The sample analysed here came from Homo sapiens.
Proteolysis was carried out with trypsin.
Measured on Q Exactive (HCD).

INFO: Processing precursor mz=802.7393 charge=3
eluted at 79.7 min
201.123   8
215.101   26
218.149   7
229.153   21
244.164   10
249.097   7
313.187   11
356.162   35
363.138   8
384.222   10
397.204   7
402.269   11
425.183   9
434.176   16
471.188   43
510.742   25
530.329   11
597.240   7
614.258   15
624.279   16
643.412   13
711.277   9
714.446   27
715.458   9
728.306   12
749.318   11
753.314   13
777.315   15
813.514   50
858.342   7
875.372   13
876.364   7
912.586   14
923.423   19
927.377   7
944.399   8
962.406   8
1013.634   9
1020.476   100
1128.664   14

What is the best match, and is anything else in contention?
QHNAYGGFSSTQDTVVALQALAK
Conf.: secure, 99%
Lower-ranked matches: -

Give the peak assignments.
813.514 → y8
714.446 → y7
434.176 → b4-NH3
614.258 → b5
1128.664 → y11
912.586 → y9
875.372 → b8
643.412 → y6
728.306 → b7
313.187 → internal-ALQ
530.329 → y5
402.269 → y4
384.222 → internal-ALQA
1013.634 → y10
425.183 → internal-YGGF
711.277 → b7-NH3
201.123 → y2-NH3
363.138 → b3-NH3
944.399 → b9-H2O
962.406 → b9
858.342 → b8-NH3
249.097 → b2-NH3
597.240 → b5-NH3
218.149 → y2

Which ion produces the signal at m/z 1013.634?
The peak at m/z 1013.634 is y10: the last 10 residues (TVVALQALAK), charge 1+.

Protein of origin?
Alpha-2-macroglobulin-like protein 1 (A2ML1, A8K2U0), residues 1228 to 1250.

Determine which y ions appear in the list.
y2, y4, y5, y6, y7, y8, y9, y10 and y11.

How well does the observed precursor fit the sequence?
We calculate m/z 802.7398, so the error is -0.6 ppm.